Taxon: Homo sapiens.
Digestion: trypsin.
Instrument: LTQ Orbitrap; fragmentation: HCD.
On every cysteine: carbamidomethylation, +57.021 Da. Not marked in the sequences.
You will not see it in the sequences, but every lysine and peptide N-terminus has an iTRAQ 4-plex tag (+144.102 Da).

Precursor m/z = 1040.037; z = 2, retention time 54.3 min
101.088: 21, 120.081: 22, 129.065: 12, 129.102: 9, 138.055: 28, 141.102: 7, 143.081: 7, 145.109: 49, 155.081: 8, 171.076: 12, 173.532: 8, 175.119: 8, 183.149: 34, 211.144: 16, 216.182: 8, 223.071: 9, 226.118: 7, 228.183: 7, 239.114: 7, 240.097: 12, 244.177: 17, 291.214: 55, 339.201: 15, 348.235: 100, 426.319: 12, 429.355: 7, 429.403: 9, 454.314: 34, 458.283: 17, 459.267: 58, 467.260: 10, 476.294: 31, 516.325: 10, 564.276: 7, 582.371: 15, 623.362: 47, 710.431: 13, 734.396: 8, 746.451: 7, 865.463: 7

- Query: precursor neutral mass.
  Taking the proton mass 1.00728 off the m/z and then multiplying by 2 gives 2078.059 Da.

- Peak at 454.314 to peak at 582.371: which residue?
  The spacing comes out at 128.057. That corresponds to glutamine (Q), residue mass 128.059.

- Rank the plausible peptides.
  VPLQQNFQDNQFQGK
Confidence: 0.99

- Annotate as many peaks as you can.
  291.214: y_1, 348.235: y_2, 476.294: y_3, 623.362: y_4, 865.463: y_6, 244.177: b_1, 454.314: b_3, 582.371: b_4, 710.431: b_5, 458.283: y_3-H2O, 459.267: y_3-NH3, 734.396: y_5-NH3, 216.182: a_1, 426.319: a_3, 183.149: internal PL-CO, 211.144: internal PL, 339.201: internal PLQ, 467.260: internal PLQQ, 120.081: imm. F, 145.109: intact tag

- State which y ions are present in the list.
  y1, y2, y3, y4 and y6.

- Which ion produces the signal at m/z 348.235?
  The peak at m/z 348.235 comes from y_2, that is, the last 2 residues (GK), charge 1+.

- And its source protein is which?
  Neutrophil gelatinase-associated lipocalin (LCN2, P80188), residues 36 to 50.

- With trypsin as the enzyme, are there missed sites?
  None.